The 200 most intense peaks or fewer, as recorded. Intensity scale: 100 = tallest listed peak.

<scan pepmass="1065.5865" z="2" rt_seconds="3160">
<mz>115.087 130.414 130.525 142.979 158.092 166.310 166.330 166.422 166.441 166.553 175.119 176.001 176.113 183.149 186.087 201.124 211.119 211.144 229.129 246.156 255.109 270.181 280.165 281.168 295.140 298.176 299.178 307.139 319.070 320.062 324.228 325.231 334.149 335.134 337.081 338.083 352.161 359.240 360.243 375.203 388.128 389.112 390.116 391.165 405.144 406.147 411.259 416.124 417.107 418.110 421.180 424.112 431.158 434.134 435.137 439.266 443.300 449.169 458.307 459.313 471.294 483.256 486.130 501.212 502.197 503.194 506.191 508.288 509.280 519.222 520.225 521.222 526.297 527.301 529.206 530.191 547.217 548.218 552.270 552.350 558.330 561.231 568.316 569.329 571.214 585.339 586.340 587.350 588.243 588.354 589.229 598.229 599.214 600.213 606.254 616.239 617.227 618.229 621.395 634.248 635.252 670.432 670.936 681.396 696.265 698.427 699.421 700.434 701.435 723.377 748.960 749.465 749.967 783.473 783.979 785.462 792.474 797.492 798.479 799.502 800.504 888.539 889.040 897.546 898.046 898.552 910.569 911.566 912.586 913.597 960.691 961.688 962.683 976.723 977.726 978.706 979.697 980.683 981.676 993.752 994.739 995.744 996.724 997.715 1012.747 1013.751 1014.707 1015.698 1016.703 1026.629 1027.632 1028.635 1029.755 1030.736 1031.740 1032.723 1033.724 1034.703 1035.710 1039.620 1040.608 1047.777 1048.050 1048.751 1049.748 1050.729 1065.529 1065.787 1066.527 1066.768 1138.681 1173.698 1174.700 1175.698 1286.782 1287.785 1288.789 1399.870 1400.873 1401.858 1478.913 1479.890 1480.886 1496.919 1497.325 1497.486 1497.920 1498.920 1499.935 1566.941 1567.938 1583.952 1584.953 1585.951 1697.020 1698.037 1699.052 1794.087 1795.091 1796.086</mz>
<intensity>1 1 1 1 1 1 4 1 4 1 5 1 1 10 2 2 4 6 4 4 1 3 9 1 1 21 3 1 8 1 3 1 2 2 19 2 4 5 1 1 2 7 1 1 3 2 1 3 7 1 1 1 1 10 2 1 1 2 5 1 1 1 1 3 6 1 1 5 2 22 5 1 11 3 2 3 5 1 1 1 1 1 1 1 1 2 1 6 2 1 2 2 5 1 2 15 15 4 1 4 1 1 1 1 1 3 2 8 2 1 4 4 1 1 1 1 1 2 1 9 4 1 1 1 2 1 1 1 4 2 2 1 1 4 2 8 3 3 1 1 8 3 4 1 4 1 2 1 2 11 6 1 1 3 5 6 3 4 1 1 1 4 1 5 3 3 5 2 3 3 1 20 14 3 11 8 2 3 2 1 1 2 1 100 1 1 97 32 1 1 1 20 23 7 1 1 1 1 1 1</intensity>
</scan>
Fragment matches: 175.119 -> y1 +R | 246.156 -> y2 +A | 359.240 -> y3 +L | 458.307 -> y4 +V | 587.350 -> y5 +E | 700.434 -> y6 +L | 799.502 -> y7 +V | 912.586 -> y8 +I | 1026.629 -> y9 +N | 1173.698 -> y10 +F | 1286.782 -> y11 +L | 1399.870 -> y12 +L | 1496.919 -> y13 +P | 748.960 -> y13 2+ | 1583.952 -> y14 +S | 792.474 -> y14 2+ | 1697.020 -> y15 +L | 1794.087 -> y16 +P | 897.546 -> y16 2+ | 186.087 -> b2 +QG | 337.081 -> b3 +C[Trioxidation] | 434.134 -> b4 +P | 547.217 -> b5 +L | 634.248 -> b6 +S | 229.129 -> y2-NH3 | 1478.913 -> y13-H2O | 1479.890 -> y13-NH3 | 783.473 -> y14-H2O 2+ | 888.539 -> y16-H2O 2+ | 319.070 -> b3-H2O | 416.124 -> b4-H2O | 417.107 -> b4-NH3 | 529.206 -> b5-H2O | 530.191 -> b5-NH3 | 616.239 -> b6-H2O | 617.227 -> b6-NH3 | 158.092 -> a2 | 519.222 -> a5 | 606.254 -> a6 | 183.149 -> internal PL-CO | 201.124 -> internal LS | 211.144 -> internal PL | 280.165 -> internal PLS-H2O | 298.176 -> internal PLS | 324.228 -> internal PLL | 375.203 -> internal LFN | 411.259 -> internal LSPL | 449.169 -> internal C[Trioxidation]PLS | 471.294 -> internal PLLF | 585.339 -> internal PLLFN | 621.395 -> internal PLSPLL | 698.427 -> internal PLLFNI | 281.168 -> internal PLS-H2O isotope | 299.178 -> internal PLS isotope | 325.231 -> internal PLL isotope | 338.083 -> b3 isotope | 360.243 -> y3 isotope | 418.110 -> b4-NH3 isotope | 435.137 -> b4 isotope | 459.313 -> y4 isotope | 520.225 -> a5 isotope | 548.218 -> b5 isotope | 586.340 -> internal PLLFN isotope | 588.354 -> y5 isotope | 618.229 -> b6-NH3 isotope | 635.252 -> b6 isotope | 701.435 -> y6 isotope | 749.465 -> y13 2+ isotope | 749.967 -> y13 2+ 2nd isotope | 783.979 -> y14-H2O 2+ isotope | 800.504 -> y7 isotope | 889.040 -> y16-H2O 2+ isotope | 898.046 -> y16 2+ isotope | 898.552 -> y16 2+ 2nd isotope | 913.597 -> y8 isotope | 1027.632 -> y9 isotope | 1028.635 -> y9 2nd isotope | 1174.700 -> y10 isotope | 1175.698 -> y10 2nd isotope | 1287.785 -> y11 isotope | 1288.789 -> y11 2nd isotope | 1400.873 -> y12 isotope | 1480.886 -> y13-NH3 isotope | 1497.920 -> y13 isotope | 1498.920 -> y13 2nd isotope | 1499.935 -> y13 3rd isotope | 1584.953 -> y14 isotope | 1585.951 -> y14 2nd isotope | 1698.037 -> y15 isotope | 1699.052 -> y15 2nd isotope | 1795.091 -> y16 isotope | 1796.086 -> y16 2nd isotope
Hits:
* QGC[Trioxidation]PLSPLLFNIVLEVLAR (confidence 90%)
Modified residues: trioxidation on C3 | Calculated monoisotopic mass: 2129.1555 Da | Mass error: +1.4 ppm | Share of listed intensity explained: 74% | Backbone bonds with an ion: 17 of 18 | Source protein: LINE-1 retrotransposable element ORF2 protein (O00370) | Protein positions: 659-677 | Measured neutral mass: 2129.158 Da | Residues whose order the peaks leave open: Q1-G2

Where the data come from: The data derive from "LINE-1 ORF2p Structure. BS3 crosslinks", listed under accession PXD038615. The sample derives from Homo sapiens. Conditions of this sample: material: purified full-length ORF2p protein; treatment: BS3 cross-linker. The proteins underwent trypsin digestion. Acquired on Orbitrap Exploris 480 with HCD.